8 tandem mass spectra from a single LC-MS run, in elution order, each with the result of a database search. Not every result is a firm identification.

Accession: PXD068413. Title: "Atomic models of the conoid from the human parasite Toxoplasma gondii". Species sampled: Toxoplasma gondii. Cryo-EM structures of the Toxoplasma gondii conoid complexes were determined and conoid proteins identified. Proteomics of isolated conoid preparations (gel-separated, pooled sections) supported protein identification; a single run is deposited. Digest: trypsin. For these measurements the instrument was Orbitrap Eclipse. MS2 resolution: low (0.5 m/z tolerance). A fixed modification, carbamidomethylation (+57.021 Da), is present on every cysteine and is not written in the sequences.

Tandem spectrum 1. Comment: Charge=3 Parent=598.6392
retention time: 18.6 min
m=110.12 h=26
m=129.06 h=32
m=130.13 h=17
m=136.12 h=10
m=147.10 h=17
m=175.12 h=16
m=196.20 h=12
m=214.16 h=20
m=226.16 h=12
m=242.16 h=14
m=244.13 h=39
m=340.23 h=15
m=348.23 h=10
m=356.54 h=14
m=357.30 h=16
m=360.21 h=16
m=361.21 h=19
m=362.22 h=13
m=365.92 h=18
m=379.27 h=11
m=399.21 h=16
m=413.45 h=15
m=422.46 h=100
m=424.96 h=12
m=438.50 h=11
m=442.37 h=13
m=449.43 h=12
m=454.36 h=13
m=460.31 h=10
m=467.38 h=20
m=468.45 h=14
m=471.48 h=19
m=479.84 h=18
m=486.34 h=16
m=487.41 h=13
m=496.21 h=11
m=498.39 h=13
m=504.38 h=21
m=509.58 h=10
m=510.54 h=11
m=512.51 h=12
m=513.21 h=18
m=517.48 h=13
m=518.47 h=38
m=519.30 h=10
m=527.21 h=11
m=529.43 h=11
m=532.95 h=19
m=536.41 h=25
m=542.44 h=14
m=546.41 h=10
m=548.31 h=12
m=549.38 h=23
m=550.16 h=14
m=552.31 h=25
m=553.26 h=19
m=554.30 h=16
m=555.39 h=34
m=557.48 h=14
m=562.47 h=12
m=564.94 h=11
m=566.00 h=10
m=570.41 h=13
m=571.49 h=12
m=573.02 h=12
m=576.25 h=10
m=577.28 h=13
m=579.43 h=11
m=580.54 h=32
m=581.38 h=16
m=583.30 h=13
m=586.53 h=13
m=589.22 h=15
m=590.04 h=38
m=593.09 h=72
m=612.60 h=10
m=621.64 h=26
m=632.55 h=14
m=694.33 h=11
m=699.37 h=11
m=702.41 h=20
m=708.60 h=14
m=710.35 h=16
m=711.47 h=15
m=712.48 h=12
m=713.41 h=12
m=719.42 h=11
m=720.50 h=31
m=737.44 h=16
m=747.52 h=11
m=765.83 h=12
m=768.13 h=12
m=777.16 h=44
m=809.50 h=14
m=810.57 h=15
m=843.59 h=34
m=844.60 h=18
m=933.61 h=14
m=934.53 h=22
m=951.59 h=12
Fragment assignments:
m/z 110.12: immonium H
m/z 242.16: b2
m/z 379.27: b3
m/z 422.46: y7++
m/z 479.84: y8++
m/z 504.38: y4
m/z 518.47: y14+++
m/z 529.43: y9++
m/z 555.39: b15+++
m/z 573.02: y10++ or b11-H2O++
m/z 593.09: parent-H2O+++
m/z 621.64: y11++
m/z 632.55: y5
m/z 708.60: y13++
m/z 720.50: b7-NH3
m/z 737.44: b7
m/z 777.16: y14++
m/z 843.59: y7
m/z 844.60: y7 iso1
m/z 951.59: b9
ID: QLHSSPSVDPNKKEDL
Confidence: 99%
Could also be: none
Modifications: none | Bond coverage: 9 of 15 | From protein: Homeodomain-like containing protein (TGME49_288990, S8F351)

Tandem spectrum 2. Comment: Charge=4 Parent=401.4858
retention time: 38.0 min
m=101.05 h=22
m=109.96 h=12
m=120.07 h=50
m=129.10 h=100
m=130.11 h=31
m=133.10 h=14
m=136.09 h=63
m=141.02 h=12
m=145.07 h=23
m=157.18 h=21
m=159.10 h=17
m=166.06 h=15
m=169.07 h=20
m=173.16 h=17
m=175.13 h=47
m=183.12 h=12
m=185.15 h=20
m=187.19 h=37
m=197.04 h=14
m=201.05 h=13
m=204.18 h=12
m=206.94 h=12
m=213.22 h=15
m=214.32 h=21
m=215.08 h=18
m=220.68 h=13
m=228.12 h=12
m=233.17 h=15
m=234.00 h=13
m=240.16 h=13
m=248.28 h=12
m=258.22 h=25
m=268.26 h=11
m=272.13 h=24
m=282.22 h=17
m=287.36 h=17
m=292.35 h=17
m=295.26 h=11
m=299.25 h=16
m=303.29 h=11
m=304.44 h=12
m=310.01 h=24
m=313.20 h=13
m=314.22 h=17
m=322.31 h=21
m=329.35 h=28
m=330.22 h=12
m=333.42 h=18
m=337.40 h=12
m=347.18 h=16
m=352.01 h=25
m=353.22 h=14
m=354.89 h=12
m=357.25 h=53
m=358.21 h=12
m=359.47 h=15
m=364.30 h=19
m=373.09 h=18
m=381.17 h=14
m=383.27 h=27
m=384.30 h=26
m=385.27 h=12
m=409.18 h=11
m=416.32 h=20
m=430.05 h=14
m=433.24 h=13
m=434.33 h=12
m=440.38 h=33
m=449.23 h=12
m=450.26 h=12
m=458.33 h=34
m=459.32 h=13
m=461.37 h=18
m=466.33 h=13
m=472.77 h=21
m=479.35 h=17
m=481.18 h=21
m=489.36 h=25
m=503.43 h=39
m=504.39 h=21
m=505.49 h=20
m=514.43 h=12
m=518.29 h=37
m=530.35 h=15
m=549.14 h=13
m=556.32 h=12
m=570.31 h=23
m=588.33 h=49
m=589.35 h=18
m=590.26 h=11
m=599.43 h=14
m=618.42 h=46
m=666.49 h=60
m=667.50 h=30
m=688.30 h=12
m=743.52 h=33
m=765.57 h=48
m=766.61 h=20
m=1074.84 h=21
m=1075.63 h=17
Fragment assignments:
m/z 129.10: y1-H2O
m/z 187.19: y3++
m/z 240.16: b3-H2O
m/z 322.31: b8++
m/z 373.09: y3 or b9++
m/z 588.33: y12++
ID: GLSGLSAGTRTSAAILK
Confidence: 40%
Could also be: SGSTRVLITTDLLAR - 20%

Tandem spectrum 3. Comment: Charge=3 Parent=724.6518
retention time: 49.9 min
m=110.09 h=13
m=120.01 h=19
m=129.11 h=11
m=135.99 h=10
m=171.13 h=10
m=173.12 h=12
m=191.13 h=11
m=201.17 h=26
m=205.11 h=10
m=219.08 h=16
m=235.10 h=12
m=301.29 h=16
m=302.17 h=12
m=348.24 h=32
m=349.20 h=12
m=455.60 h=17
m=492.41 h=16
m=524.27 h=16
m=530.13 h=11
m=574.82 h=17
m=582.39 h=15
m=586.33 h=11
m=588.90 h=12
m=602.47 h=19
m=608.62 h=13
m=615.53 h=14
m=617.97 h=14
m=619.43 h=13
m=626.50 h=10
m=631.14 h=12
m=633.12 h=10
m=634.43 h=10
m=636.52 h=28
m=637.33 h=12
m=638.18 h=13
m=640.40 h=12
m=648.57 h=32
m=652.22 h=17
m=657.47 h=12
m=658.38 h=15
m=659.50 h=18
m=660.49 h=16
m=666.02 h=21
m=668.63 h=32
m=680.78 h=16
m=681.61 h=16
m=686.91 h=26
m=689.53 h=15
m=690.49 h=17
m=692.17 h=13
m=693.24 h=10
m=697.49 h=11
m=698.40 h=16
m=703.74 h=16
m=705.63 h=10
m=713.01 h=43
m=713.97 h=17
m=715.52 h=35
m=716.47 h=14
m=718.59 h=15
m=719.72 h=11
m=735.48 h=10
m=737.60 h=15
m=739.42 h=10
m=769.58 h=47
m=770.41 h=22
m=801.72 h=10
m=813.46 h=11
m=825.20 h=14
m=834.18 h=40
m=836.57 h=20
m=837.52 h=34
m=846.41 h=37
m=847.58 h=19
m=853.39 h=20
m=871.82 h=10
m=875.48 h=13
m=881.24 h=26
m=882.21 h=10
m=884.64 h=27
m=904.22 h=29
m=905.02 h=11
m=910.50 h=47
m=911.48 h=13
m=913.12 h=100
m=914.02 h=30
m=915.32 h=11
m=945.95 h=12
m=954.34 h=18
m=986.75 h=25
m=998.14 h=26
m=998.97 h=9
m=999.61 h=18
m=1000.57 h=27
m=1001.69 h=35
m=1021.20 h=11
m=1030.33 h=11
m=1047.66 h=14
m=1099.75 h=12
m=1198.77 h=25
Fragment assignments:
m/z 110.09: immonium H
m/z 120.01: immonium F
m/z 173.12: a2
m/z 201.17: b2
m/z 348.24: b3
m/z 524.27: y9++
m/z 574.82: y10++
m/z 648.57: y11++
m/z 698.40: y6
m/z 713.01: y12++
m/z 769.58: y13++
m/z 813.46: y7
m/z 834.18: y14++
m/z 884.64: y15++
m/z 910.50: y8
m/z 911.48: y8 iso1
m/z 913.12: y16++
m/z 986.75: y17++
m/z 999.61: b18++
ID: LSM[+15.9949]GTELEFTHPDM[+15.9949]SSAMR
Confidence: 60%
Could also be: LSM[+15.9949]GTELEFTHPDMSSAM[+15.9949]R - 40%
From protein: Eukaryotic porin, putative (TGME49_218280, A0A125YIH2)

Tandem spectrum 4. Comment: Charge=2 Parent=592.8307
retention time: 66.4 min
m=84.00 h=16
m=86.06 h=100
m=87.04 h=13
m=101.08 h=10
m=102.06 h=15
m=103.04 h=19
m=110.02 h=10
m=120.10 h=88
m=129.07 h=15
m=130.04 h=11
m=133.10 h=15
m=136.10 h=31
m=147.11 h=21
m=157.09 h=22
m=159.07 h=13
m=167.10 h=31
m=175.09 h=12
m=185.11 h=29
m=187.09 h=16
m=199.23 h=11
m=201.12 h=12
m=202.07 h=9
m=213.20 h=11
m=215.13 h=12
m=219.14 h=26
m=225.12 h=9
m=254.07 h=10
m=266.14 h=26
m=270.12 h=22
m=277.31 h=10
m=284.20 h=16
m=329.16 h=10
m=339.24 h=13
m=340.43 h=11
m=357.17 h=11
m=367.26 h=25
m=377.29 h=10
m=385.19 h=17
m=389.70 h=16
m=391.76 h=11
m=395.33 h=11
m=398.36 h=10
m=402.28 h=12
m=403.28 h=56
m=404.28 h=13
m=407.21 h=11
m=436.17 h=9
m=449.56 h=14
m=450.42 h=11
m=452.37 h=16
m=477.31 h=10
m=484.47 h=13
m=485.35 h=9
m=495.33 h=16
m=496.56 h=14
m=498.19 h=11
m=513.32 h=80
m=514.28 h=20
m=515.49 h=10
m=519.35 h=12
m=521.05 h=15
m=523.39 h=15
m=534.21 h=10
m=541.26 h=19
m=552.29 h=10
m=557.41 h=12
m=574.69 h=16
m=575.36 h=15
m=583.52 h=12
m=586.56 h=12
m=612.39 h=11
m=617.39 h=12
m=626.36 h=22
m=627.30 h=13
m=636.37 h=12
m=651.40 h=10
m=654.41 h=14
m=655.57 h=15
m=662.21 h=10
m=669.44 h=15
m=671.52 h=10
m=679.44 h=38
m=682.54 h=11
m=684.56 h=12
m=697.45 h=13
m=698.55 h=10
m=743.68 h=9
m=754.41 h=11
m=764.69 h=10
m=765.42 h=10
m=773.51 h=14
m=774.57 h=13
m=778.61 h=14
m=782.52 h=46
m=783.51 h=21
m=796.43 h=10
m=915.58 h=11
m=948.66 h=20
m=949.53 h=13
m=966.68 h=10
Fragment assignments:
m/z 86.06: immonium L/I
m/z 102.06: y1-H2O
m/z 120.10: y1
m/z 129.07: a2
m/z 157.09: b2
m/z 201.12: y2-H2O
m/z 219.14: y2
m/z 270.12: b3
m/z 339.24: a4
m/z 367.26: b4
m/z 385.19: y4-H2O
m/z 403.28: y4
m/z 404.28: y4 iso1
m/z 513.32: y5-H2O or a6
m/z 541.26: b6
m/z 626.36: y6-H2O or a7
m/z 636.37: b7-H2O
m/z 654.41: b7
m/z 765.42: b8-NH3
m/z 782.52: b8
m/z 783.51: b8 iso1
m/z 915.58: y9
ID: VGIPSSIQPSVT
Confidence: 99%
Could also be: none
Modifications: none | Bond coverage: 8 of 11 | From protein: Sugar transport protein (TGME49_280670, A0A125YZI5)

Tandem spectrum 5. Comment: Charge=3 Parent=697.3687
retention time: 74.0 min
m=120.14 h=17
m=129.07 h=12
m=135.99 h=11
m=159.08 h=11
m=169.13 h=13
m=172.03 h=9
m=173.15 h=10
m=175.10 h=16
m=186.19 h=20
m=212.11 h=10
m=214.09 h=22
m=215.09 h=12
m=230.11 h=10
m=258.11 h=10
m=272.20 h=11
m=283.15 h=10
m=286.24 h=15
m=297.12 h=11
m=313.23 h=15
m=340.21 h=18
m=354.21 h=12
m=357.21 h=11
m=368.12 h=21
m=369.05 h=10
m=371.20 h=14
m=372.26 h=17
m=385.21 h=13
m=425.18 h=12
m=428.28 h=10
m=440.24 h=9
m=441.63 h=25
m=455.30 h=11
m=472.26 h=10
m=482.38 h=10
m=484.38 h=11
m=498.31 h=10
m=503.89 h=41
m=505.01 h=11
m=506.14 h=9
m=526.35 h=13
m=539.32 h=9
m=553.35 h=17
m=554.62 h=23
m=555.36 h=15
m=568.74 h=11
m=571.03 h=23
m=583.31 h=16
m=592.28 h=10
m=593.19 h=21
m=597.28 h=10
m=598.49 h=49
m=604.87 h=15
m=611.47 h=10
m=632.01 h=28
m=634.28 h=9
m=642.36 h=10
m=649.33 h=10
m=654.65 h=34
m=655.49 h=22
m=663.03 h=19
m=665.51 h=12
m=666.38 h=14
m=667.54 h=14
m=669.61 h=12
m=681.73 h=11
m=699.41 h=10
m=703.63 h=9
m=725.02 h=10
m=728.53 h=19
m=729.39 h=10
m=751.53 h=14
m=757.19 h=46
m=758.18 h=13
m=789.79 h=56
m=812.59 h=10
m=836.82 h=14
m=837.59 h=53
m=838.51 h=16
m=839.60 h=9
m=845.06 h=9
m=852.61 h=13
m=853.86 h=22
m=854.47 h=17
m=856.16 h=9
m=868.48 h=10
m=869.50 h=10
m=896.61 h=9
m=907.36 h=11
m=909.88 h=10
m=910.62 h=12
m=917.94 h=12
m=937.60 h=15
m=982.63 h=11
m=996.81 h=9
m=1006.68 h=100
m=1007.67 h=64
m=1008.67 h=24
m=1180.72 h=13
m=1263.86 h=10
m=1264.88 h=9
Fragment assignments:
m/z 159.08: immonium W
m/z 172.03: b3
m/z 175.10: y1
m/z 286.24: b4 or y2-NH3
m/z 368.12: b5-NH3
m/z 385.21: b5
m/z 472.26: b6
m/z 503.89: y8++
m/z 553.35: y4
m/z 597.28: b8-NH3
m/z 666.38: y5
m/z 703.63: y13++
m/z 837.59: b19++
m/z 852.61: y6
m/z 1006.68: y8
m/z 1007.67: y8 iso1
ID: GGGNVSAAAAASAVPGWLHIQR
Confidence: 99%
Could also be: none
Modifications: none | Bond coverage: 10 of 21 | From protein: Transcription elongation factor SPT6 (SPT6, S8ESH5)

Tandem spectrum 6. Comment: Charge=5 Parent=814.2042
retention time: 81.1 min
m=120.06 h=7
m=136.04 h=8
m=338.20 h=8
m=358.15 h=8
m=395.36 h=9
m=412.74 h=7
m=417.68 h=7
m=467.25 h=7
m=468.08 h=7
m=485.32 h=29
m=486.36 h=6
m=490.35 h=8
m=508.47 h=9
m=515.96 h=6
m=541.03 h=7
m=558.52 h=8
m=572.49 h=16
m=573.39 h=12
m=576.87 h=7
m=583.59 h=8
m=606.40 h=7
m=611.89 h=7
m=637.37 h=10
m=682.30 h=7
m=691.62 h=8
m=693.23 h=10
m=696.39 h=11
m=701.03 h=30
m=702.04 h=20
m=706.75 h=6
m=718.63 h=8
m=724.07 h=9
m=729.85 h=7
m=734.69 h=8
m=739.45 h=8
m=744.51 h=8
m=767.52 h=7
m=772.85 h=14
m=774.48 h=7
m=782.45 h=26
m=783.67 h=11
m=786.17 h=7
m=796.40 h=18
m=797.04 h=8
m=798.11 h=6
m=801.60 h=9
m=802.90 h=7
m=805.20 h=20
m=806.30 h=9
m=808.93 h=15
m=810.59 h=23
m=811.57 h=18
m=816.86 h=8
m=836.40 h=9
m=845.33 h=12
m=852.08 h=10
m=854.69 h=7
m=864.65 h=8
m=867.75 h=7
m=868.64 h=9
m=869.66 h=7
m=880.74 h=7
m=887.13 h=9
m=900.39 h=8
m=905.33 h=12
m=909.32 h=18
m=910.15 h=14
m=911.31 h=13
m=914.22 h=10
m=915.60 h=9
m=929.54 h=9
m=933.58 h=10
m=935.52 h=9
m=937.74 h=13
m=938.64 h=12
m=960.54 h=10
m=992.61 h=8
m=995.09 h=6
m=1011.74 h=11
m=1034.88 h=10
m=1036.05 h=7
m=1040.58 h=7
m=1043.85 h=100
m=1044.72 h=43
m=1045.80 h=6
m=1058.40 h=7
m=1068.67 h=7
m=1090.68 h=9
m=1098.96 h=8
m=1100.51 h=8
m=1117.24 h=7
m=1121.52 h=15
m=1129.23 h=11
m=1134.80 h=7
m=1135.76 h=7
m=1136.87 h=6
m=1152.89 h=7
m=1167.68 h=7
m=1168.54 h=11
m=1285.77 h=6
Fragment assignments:
m/z 120.06: immonium F
m/z 136.04: immonium Y
m/z 485.32: y4
m/z 486.36: y4 iso1
m/z 515.96: b9++
m/z 572.49: b10++
m/z 606.40: b5
m/z 696.39: y17+++
m/z 701.03: b12++
m/z 782.45: b13++
m/z 933.58: b8
m/z 937.74: y15++
m/z 995.09: y16++
m/z 1043.85: y17++
m/z 1117.24: y18++
m/z 1167.68: y19++
ID: VLQKHPDDPLEQYGLTM[+15.9949]PDFDNLLDKYQHDPQIK
Confidence: 99%
Could also be: none
Modifications: oxidation on M17 | Bond coverage: 12 of 33 | From protein: Uncharacterized protein (TGME49_215430, A0A125YME7)

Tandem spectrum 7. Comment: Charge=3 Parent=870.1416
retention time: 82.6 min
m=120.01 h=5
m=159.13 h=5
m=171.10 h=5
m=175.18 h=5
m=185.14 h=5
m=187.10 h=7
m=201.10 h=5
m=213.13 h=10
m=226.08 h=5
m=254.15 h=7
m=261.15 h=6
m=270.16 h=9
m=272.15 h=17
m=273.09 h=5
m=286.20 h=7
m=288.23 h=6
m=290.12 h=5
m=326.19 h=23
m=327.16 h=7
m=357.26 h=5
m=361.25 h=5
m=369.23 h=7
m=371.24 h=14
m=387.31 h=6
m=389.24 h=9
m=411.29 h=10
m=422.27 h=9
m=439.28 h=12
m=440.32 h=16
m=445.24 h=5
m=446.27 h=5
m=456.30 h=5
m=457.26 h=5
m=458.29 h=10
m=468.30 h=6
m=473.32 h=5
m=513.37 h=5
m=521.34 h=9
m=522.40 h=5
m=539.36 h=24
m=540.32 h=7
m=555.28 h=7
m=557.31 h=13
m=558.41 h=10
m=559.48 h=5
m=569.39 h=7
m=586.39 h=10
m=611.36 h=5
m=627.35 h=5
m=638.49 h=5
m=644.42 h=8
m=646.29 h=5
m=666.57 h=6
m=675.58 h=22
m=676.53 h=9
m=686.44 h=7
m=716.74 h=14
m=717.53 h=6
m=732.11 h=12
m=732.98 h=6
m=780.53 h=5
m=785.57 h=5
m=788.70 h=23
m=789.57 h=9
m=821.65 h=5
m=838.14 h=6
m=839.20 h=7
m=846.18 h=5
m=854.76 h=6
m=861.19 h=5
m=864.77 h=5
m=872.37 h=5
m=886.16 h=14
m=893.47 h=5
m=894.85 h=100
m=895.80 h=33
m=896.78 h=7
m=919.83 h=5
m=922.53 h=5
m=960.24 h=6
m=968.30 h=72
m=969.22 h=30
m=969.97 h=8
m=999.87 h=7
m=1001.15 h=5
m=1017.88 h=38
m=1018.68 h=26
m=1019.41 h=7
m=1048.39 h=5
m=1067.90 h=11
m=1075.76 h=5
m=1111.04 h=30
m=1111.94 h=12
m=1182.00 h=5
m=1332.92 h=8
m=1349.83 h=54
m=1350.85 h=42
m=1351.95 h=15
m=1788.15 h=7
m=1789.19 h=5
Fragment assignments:
m/z 120.01: immonium F
m/z 171.10: b2-H2O
m/z 261.15: y2
m/z 272.15: b3-H2O
m/z 290.12: b3
m/z 357.26: y3-H2O
m/z 371.24: b4-H2O
m/z 389.24: b4
m/z 411.29: b8++
m/z 446.27: y4
m/z 458.29: b5-H2O
m/z 513.37: y9++
m/z 557.31: b6-H2O
m/z 644.42: y6
m/z 675.58: y13++
m/z 732.11: y14++
m/z 788.70: y15++
m/z 846.18: y16++
m/z 894.85: y17++
m/z 968.30: y18++
m/z 1017.88: y19++
m/z 1111.04: y21++
m/z 1349.83: y13
m/z 1350.85: y13 iso1
m/z 1788.15: y17
m/z 1789.19: y17 iso1
ID: TSTVSVVFPDLLPAGVRPQPTANNK
Confidence: 99%
Could also be: none
Modifications: none | Bond coverage: 13 of 24 | From protein: Uncharacterized protein (TGME49_263750, S8F205)

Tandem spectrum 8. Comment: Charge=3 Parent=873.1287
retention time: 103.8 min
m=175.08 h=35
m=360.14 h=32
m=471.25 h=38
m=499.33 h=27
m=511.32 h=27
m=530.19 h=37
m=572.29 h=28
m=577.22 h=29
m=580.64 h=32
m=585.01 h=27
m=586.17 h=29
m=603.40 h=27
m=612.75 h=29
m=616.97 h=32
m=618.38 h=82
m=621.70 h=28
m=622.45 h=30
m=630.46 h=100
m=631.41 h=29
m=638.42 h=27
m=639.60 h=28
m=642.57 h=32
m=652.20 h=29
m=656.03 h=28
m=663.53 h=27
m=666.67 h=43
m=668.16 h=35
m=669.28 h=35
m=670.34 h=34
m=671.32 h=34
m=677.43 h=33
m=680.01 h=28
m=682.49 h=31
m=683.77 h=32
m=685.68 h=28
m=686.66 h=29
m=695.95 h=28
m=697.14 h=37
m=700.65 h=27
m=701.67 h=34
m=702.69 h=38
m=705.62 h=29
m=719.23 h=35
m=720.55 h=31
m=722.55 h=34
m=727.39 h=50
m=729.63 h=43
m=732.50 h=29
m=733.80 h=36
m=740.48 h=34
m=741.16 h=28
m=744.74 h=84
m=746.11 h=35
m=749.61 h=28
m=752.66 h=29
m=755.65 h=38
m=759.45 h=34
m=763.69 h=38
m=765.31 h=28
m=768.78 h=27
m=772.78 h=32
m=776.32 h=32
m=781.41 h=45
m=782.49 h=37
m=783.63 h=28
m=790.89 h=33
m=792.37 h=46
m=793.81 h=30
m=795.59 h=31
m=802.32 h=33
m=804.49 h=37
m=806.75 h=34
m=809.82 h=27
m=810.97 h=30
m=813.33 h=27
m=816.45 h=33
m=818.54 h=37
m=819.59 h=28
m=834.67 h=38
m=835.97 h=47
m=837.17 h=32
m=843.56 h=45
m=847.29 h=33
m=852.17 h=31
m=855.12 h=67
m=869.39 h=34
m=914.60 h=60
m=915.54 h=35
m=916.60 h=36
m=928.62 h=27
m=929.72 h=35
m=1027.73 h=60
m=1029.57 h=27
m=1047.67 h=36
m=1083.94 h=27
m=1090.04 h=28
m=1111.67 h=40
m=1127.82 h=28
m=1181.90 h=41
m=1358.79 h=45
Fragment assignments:
m/z 175.08: y1
m/z 622.45: b7
m/z 630.46: y6
m/z 631.41: y6 iso1
m/z 680.01: y13++
m/z 722.55: b16++
m/z 729.63: y14++
m/z 843.56: y8
m/z 914.60: y9
m/z 915.54: y9 iso1
m/z 928.62: b20-H2O++
m/z 1027.73: y10
m/z 1029.57: b12-H2O
m/z 1358.79: y13
ID: SGTSM[+15.9949]AAPALSGIVALM[+15.9949]LAVNPGLSTR
Confidence: 90%
Could also be: none
Modifications: oxidation on M5 and oxidation on M17 | Bond coverage: 9 of 26 | From protein: subtilisin (SUB1, S8F5S3)